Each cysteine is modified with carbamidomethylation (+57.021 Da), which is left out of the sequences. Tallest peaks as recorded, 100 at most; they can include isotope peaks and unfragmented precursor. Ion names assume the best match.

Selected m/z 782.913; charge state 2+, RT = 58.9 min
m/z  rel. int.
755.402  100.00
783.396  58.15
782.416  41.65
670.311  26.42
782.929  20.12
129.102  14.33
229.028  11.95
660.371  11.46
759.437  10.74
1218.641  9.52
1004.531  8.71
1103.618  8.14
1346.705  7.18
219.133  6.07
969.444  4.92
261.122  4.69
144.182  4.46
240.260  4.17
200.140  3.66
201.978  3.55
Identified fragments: y2 = 219.133, b6 = 660.371, b7 = 759.437, b10 = 1004.531, b11 = 1103.618, b12 = 1218.641, b13 = 1346.705
Matches:
#1 KTAPYVVTGSVDQTV 90%
Formula: C69H113N17O24
Matched intensity: 17%
Source protein: Platelet-activating factor acetylhydrolase IB subunit beta (PAFAH1B1, P43034)
Position in protein: 390-404
Organism: Homo sapiens

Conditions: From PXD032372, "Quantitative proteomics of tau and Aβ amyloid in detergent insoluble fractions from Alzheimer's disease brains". Sample species: Homo sapiens. Conditions of this sample: material: frontal cortex; clinical group: Alzheimer's disease. Proteins were proteolysed with Lys-N. Spectra from Orbitrap Eclipse, fragmentation method HCD.